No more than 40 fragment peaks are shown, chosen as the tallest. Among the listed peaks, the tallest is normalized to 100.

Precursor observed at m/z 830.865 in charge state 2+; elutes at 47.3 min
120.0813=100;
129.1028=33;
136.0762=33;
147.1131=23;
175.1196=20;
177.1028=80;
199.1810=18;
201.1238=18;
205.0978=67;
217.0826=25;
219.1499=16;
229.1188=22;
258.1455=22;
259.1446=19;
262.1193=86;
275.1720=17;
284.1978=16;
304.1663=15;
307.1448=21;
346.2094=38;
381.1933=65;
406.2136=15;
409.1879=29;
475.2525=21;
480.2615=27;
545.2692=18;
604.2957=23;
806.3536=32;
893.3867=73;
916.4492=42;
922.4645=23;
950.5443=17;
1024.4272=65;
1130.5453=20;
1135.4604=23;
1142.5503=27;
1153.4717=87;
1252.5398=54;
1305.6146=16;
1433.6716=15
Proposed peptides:
#1 GFGFVEMSSEEEANK | 99%
Modified residues: none; Formula: C71H105N17O27S; Monoisotopic mass: 1659.7087 Da; Precursor neutral mass: 1659.715 Da; Residues the ladder does not order: G1-F2, S9-N14
Annotated peaks:
| m/z | ion |
|---|---|
| 120.0813 | immonium F |
| 129.1028 | y(1)-18 |
| 147.1131 | y(1) |
| 177.1028 | a(2) |
| 201.1238 | int(VE-28) |
| 205.0978 | b(2) |
| 217.0826 | int(SE) |
| 229.1188 | int(VE) |
| 262.1193 | b(3) |
| 304.1663 | int(GFV) |
| 381.1933 | a(4) |
| 409.1879 | b(4) |
| 806.3536 | y(7) |
| 893.3867 | y(8) |
| 1024.4272 | y(9) |
| 1135.4604 | y(10)-18 |
| 1153.4717 | y(10) |
| 1252.5398 | y(11) |

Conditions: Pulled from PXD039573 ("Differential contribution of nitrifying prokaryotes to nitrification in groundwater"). Conditions of this sample: material: groundwater filter biomass (0.2 µm); setting: karstic carbonate rock aquifer groundwater; extract: phenol-chloroform protein extract, in-gel tryptic digest. Digestion of the proteins employed trypsin. The mass spectrometer used was Q Exactive HF, with HCD as the fragmentation method.